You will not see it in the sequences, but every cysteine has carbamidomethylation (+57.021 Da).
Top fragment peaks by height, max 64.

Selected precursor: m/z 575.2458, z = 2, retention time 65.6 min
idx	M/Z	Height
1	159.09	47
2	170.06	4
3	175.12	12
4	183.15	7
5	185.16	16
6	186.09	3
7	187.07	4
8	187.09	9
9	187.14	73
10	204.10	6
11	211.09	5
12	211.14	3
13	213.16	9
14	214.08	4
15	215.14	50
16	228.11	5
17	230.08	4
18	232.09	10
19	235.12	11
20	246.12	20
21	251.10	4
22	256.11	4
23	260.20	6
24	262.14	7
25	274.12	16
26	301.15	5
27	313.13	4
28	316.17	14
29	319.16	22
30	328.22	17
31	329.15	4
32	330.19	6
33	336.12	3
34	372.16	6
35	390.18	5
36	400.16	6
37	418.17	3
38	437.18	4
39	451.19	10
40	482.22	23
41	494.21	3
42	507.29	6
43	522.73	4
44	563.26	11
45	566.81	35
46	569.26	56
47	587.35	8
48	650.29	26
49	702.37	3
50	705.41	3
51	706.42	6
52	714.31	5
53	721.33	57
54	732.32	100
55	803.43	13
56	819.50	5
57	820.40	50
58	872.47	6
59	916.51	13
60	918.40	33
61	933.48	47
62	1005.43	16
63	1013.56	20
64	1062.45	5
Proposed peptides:
  SGSWYSYGDK - 0.99
Monoisotopic mass: 1148.4775 Da | Intensity explained: 38% | Bonds covered: 8 of 9 | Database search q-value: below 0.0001 | Organism: Aquifex aeolicus | Observed mass: 1148.477 Da | Order not fixed by the main ion series: D9-K10
Peak identities: imm. W at 159.09, a3 at 204.10, b3-H2O at 214.08, b3 at 232.09, y2 at 262.14, y3-H2O at 301.15, y3 at 319.16, internal YGD at 336.12, a4 at 390.18, b4-H2O at 400.16, b4 at 418.17, internal SWY at 437.18, y7-NH3(2+) at 451.19, y4 at 482.22, y8-H2O(2+) at 494.21, y9-H2O(2+) at 522.73, y5 at 569.26, y6-H2O at 714.31, y6 at 732.32, y7 at 918.40, y8 at 1005.43, y9 at 1062.45
Likely interfering peptide: TIIVASGAMER (2+), giving y1 at 175.12, b2 at 215.14, b3 at 328.22, y5 at 563.26, y6 at 650.29, y7 at 721.33, y8 at 820.40, y9 at 933.48

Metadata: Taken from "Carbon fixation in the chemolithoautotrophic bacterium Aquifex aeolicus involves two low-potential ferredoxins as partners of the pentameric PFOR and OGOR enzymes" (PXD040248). Sample organism: Aquifex aeolicus. The sample: strain: VF5; material: cells; medium: SME mineral medium with thiosulfate under H2/CO2; time: late exponential phase; extract: total protein extract (5% SDS), S-Trap digestion. Digestion: trypsin. Fragmentation by HCD; spectra measured on Q Exactive.